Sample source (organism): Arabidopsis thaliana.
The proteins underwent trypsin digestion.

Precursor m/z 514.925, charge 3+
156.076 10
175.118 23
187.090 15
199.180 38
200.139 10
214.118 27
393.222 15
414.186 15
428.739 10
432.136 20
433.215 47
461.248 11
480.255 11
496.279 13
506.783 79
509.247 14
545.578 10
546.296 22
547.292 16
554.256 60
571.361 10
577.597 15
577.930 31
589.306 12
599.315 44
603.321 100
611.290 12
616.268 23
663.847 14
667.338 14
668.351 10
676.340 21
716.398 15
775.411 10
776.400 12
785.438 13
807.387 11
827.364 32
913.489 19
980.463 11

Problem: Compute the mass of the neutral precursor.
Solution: 1541.753 Da [(m/z − 1.00728) × 3].

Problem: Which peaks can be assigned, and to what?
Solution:
mz,ion
175.118,y1
414.186,b7 2+
433.215,y4
509.247,precursor-NH3 3+
546.296,y5
603.321,y6
616.268,b5
663.847,y12 2+
716.398,y7
827.364,b7

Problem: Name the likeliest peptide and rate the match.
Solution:
1. TDERNPNIGLGNSR | 99%

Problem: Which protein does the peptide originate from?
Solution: RBR-type E3 ubiquitin transferase (AXX17_At5g59710, A0A178U9G7), residues 89 to 102 (shared; other genes: 3).

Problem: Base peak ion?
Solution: It is y6 at m/z 603.321: the last 6 residues (GLGNSR), charge 1+.